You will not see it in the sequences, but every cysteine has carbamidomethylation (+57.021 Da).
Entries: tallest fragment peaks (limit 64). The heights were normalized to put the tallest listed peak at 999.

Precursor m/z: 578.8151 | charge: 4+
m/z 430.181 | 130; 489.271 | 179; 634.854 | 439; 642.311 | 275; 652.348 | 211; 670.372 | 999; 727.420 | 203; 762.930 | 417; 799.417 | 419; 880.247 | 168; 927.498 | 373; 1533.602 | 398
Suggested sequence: GPGTSLEFALAIVEKFYGREK
Probability: 90%
Competing matches: -
Calculated mass: 2311.2212 Da
Order not fixed by the main ion series: G1-E7, F8-L10, I12-E14, G18-K21
Peak labels: [(489.27, "y4"), (652.35, "y5"), (799.42, "y6"), (927.50, "y7"), (634.85, "y10++"), (670.37, "y11++"), (642.31, "b7")]

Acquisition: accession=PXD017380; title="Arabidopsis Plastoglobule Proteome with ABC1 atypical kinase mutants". The sample comes from Arabidopsis thaliana. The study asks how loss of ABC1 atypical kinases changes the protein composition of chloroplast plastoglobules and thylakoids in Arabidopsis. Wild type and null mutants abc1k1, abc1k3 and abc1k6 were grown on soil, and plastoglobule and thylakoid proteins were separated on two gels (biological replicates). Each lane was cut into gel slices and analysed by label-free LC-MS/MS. Proteolytic enzyme: trypsin. Spectra were acquired on Q Exactive.